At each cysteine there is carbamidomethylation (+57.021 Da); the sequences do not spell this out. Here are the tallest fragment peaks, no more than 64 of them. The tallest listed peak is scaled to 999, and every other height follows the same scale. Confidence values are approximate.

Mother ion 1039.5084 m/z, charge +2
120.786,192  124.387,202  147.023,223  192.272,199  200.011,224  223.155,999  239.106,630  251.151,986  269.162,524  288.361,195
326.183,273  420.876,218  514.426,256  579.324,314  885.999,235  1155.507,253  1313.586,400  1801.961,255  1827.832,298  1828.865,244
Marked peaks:
- y2, 269.162
- y3, 326.183
- y12, 1313.586
- b2, 251.151
- b5, 579.324
- a2, 223.155
Interpretation: HISQISVAEDDDESLLGHL 90%
Mods: none | Elemental formula: C88H140N24O34 | Precursor error: +2.8 ppm | Intensity explained: 49% | Protein: Adenosine 5'-monophosphoramidase HINT1 (HINT1, P49773) | Residues: 59-77 | Organism: Homo sapiens | Observed mass: 2077.002 Da

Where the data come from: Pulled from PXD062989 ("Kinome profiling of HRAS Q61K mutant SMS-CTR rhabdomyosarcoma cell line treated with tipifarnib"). The specimen is from Homo sapiens. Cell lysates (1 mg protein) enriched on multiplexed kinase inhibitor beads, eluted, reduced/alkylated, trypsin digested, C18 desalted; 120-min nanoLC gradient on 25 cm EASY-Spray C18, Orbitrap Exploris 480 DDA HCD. The sample: strain: SMS-CTR; material: rhabdomyosarcoma cell line; genotype: HRAS Q61K mutant; extract: multiplexed kinase inhibitor bead enrichment. The enzyme used for digestion was trypsin. Note that fragmentation was by HCD.